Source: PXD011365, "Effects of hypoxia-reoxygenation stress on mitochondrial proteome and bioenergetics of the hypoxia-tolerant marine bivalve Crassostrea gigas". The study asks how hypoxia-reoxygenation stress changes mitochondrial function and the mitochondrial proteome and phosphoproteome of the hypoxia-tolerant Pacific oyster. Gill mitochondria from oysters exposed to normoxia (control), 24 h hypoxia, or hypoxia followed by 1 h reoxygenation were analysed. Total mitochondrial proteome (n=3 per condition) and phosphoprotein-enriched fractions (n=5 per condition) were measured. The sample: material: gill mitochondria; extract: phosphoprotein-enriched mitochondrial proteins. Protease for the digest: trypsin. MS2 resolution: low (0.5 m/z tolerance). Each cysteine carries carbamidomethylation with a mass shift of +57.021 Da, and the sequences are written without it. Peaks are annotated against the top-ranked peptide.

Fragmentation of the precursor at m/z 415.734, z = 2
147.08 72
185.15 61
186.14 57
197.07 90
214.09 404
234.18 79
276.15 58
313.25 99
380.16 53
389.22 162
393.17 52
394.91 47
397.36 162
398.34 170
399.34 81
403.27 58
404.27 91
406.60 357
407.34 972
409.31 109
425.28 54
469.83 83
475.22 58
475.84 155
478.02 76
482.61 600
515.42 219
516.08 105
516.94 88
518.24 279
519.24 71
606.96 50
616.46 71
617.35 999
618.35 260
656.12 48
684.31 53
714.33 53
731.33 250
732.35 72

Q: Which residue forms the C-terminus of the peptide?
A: Lysine, K.

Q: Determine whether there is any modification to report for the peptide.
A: Modifications to report: none.

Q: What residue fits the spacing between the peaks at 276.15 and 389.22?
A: The separation is 113.07, consistent with leucine or isoleucine (L/I) at residue mass 113.08.

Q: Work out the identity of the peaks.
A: 147.08: y1+ +K, 276.15: y2+ +E, 389.22: y3+ +I, 518.24: y4+ +E, 617.35: y5+ +V, 731.33: y6+ +N, 214.09: b2+ +VN, 313.25: b3+ +V, 684.31: b6+ +EIE, 714.33: y6-NH3+, 197.07: b2-NH3+, 425.28: b4-NH3+, 406.60: p-H2O++, 519.24: y4+ M+1, 618.35: y5+ M+1, 732.35: y6+ M+1

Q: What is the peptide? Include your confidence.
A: VNVEIEK
Est. probability: 98%

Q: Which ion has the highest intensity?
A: The ion observed at m/z 617.35 is y5+. It represents the last 5 residues (VEIEK), charge 1+.

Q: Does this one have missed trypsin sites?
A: It has none.

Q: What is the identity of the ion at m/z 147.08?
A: The peak at m/z 147.08 is assigned to y1+, which represents the last residue (K), charge 1+.